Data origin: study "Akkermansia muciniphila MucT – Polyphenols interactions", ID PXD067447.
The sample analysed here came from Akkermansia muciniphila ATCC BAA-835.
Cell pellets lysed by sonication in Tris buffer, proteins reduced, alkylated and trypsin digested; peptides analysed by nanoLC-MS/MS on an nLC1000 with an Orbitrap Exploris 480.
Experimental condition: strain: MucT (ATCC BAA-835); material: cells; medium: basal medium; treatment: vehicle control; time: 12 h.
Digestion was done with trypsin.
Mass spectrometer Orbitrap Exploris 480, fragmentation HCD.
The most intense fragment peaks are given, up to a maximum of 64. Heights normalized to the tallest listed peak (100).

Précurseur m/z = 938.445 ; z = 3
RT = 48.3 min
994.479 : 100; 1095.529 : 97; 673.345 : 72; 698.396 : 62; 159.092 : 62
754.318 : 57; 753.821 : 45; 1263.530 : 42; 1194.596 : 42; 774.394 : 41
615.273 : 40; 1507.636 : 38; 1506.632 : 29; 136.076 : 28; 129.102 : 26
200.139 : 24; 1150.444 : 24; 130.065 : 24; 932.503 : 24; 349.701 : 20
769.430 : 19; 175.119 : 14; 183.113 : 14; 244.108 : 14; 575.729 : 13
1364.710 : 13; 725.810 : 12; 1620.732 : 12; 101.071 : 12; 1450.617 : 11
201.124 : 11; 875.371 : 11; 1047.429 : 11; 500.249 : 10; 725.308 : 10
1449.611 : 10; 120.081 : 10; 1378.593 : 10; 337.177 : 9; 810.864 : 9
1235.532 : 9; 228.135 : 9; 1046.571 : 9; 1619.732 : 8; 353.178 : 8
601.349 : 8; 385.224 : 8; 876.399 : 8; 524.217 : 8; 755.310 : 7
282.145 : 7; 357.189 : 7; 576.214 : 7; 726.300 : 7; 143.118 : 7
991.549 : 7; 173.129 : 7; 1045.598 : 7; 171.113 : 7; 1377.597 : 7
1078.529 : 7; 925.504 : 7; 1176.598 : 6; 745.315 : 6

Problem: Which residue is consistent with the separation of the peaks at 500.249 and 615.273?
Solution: Spacing 115.024 -> aspartate (D), residue mass 115.027.

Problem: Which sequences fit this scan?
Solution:
* RLDDDPYGDCIWGIVTGYTPQAAMR (confident)

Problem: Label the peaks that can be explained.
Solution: 994.479 -> y9; 1095.529 -> y10; 673.345 -> y6; 159.092 -> W immonium; 754.318 -> b13 2+ iso1; 753.821 -> b13 2+; 1263.530 -> b11; 1194.596 -> y11; 774.394 -> y7; 615.273 -> b5; 1507.636 -> b13 iso1; 1506.632 -> b13; 136.076 -> Y immonium; 1150.444 -> b10; 175.119 -> y1; 183.113 -> internal-VT-H2O; 244.108 -> internal-WG; 575.729 -> b10 2+; 1364.710 -> y13; 725.810 -> b12 2+ iso1; 1620.732 -> b14 iso1; 101.071 -> Q immonium; 1450.617 -> b12 iso1; 201.124 -> internal-VT; 1047.429 -> b9; 500.249 -> b4; 725.308 -> b12 2+; 1449.611 -> b12; 337.177 -> y6 2+; 1235.532 -> a11; 1619.732 -> b14; 385.224 -> b3; 524.217 -> b9 2+; 143.118 -> internal-GI-CO; 173.129 -> internal-VT-CO; 171.113 -> internal-GI; 745.315 -> b13-NH3 2+